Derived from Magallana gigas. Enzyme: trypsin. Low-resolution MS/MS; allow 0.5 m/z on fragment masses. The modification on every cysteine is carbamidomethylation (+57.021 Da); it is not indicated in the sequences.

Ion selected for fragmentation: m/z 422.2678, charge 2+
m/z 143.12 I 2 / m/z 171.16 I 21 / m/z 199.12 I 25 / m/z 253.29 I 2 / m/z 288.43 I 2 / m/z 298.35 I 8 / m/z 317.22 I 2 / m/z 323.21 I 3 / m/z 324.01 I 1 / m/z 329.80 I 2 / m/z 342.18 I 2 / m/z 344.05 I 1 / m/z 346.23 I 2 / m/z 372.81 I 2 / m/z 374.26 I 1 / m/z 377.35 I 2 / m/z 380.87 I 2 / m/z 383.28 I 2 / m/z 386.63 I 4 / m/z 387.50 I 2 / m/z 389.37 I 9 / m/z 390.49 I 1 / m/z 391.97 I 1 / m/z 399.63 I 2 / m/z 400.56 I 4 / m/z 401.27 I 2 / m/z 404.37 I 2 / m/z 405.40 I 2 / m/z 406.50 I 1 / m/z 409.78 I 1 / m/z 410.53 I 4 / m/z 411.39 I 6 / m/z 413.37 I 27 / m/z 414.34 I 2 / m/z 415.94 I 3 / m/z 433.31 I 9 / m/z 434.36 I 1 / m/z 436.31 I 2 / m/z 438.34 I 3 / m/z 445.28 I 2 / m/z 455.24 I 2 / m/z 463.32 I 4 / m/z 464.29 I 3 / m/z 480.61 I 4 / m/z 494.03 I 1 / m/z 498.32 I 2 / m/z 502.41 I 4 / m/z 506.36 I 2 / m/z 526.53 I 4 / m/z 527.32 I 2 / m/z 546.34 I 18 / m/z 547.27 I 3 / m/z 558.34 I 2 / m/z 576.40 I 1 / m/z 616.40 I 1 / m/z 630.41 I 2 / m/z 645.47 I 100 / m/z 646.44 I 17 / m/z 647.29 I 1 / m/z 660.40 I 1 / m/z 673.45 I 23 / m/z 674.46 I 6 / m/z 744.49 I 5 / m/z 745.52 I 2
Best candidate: VVVLSAAGK (99%)
Modified residues: none
Calculated monoisotopic mass: 842.5226 Da
Mass error: -1.8 ppm
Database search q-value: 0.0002
Taxon: Magallana gigas
Measured neutral mass: 842.521 Da
Fragment ions:
171.16 → a2
199.12 → b2
298.35 → b3
323.21 → y7^2
346.23 → y4
372.81 → y8^2
411.39 → b4
413.37 → p-18^2
433.31 → y5
434.36 → y5 M+1
498.32 → b5
546.34 → y6
547.27 → y6 M+1
645.47 → y7
646.44 → y7 M+1
744.49 → y8
745.52 → y8 M+1